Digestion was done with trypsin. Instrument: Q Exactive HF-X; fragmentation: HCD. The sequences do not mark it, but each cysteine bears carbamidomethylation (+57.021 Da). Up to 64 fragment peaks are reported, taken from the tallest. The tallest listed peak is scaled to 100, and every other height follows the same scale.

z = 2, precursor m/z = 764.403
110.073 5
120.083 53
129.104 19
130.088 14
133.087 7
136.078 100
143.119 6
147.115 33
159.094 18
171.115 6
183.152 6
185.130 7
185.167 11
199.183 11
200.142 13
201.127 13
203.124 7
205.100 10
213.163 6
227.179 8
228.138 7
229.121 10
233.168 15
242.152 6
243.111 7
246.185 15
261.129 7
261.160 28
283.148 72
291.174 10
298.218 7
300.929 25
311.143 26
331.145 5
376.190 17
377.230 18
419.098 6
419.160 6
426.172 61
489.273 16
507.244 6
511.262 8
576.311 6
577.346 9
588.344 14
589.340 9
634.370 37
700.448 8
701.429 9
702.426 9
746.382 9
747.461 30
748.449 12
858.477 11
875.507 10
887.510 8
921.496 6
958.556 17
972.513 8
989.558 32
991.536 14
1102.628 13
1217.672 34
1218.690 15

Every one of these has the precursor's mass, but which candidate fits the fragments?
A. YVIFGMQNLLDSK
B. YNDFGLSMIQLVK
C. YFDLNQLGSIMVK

Choose C, YFDLNQLGSIMVK. Matched fragment ions of the b and y series: 1 for A, 2 for B and 9 for C.

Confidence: 0.90
Ions assigned:
147.12 y1
246.19 y2
377.23 y3
577.35 y5
634.37 y6
747.46 y7
875.51 y8
989.56 y9
1217.67 y11
311.14 b2
426.17 b3
129.10 y1-H2O
130.09 y1-NH3
283.15 a2
143.12 internal LG-CO
171.12 internal LG
200.14 internal LN-CO
201.13 internal SI
228.14 internal LN
229.12 internal DL
242.15 internal QL
243.11 internal NQ
376.19 internal FDL
120.08 immonium F
136.08 immonium Y